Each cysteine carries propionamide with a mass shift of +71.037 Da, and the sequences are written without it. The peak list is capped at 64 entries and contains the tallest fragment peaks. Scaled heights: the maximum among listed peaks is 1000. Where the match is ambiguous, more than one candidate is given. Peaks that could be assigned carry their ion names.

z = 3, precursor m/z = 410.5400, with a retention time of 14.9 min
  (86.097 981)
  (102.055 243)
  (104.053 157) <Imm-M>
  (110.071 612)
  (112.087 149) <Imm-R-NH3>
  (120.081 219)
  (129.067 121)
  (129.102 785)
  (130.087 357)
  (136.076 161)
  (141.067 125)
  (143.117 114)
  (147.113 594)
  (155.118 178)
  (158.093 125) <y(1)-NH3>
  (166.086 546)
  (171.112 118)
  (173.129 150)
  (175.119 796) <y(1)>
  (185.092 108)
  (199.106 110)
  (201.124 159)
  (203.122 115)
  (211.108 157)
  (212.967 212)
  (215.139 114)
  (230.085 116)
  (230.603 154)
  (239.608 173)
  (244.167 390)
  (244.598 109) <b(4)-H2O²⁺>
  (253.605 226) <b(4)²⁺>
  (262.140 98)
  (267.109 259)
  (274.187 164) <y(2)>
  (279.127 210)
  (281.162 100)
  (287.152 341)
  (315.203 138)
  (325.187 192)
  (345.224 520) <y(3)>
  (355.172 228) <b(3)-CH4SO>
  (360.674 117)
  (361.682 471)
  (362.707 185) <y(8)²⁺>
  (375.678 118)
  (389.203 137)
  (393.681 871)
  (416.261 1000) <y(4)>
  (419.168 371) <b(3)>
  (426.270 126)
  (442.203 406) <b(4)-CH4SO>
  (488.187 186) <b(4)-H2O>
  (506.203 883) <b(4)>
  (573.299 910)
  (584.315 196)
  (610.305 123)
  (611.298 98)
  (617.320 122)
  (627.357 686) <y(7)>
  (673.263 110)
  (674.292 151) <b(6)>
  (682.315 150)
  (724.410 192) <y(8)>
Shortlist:
- RM(ox)DSPAS(-h2o)AAAVR (confidence 90%)
PTMs: oxidation on M2 and dehydration on S7; Chemical formula: C49H84N18O17S; Theoretical neutral mass: 1228.5983 Da; Error: -0.1 ppm; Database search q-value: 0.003; Measured neutral mass: 1228.598 Da; Residues whose order the peaks leave open: R1-D3, S7-A8

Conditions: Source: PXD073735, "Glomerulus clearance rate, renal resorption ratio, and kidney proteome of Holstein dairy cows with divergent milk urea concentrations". The sample material stems from Bos taurus. Sample details: strain: German Holstein; material: kidney cortex and medulla; medium: total mixed ration, 15% crude protein. Proteins were proteolysed with trypsin. Recorded on Q Exactive HF.